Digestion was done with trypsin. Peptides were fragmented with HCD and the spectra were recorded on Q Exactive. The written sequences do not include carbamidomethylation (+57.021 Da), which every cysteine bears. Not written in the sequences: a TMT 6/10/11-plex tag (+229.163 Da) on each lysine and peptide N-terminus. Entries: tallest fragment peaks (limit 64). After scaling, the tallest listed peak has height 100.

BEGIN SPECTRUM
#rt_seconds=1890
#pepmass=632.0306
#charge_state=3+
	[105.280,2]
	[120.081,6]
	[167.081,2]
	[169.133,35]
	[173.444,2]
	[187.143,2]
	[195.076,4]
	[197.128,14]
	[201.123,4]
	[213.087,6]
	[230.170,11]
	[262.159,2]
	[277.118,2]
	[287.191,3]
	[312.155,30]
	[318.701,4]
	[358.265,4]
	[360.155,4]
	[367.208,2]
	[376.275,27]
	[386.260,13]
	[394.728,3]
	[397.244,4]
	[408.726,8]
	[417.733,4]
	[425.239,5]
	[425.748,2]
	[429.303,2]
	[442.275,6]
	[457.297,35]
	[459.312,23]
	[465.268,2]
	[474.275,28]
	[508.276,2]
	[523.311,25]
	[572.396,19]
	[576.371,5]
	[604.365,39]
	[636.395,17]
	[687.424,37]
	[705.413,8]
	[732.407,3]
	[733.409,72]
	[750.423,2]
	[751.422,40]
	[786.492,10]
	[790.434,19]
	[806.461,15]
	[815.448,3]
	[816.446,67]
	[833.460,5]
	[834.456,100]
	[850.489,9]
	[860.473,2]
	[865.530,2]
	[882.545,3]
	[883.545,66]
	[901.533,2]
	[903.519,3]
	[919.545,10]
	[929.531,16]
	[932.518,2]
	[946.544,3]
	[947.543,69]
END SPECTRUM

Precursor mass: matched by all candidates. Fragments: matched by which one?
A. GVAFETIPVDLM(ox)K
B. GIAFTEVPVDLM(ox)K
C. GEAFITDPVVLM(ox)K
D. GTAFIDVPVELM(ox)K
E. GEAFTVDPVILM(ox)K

Answer: A

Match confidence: very strong, 99%
Identified fragments:
- b6, 834.456
- b5, 733.409
- b7, 947.543
- b6-H2O, 816.446
- y6-CH4SO, 883.545
- y4, 751.422
- b4, 604.365
- y4-CH4SO, 687.424
- internal-PV-CO, 169.133
- b3, 457.297
- internal-PVD, 312.155
- y6(2+), 474.275
- y1, 376.275
- y2, 523.311
- y2-CH4SO, 459.312
- y3-CH4SO, 572.396
- y3, 636.395
- b7-H2O, 929.531
- a6, 806.461
- internal-PV, 197.128
- b2, 386.260
- whole tag, 230.170
- a7, 919.545
- y5-CH4SO, 786.492
- y5, 850.489
- a5, 705.413
- imm F, 120.081
- y6-CH4SO(2+), 442.275
- internal-IPVD, 425.239
- y5-NH3, 833.460
- a4, 576.371
- a2, 358.265
- y3(2+), 318.701
- b1, 287.191
- y4-H2O(2+), 367.208
- y6-H2O(2+), 465.268
- a3, 429.303
- internal-FE, 277.118
- y2(2+), 262.159
- y5(2+), 425.748